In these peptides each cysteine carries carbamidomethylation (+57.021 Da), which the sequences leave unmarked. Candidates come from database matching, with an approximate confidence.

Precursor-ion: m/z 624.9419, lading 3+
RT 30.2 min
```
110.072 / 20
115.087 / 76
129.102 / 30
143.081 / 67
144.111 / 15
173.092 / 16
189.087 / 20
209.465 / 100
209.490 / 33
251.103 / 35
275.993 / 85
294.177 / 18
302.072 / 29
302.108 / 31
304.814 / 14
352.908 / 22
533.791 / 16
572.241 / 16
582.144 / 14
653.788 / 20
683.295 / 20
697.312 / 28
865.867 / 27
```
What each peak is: 653.788 y10(2+); 697.312 y11(2+) +S; 865.867 y14(2+) +SSY; 143.081 b2 +AA; 115.087 a2; 110.072 H immonium
Ranked matches:
* AASSYSHEINEHENER, 60%
* anything else, 40%

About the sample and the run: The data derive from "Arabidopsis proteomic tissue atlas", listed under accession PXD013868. Species: Arabidopsis thaliana. Conditions of this sample: strain: Columbia-0; genotype: wild type. Digestion was done with trypsin. Tandem mass spectra were obtained on Q Exactive HF by means of HCD fragmentation.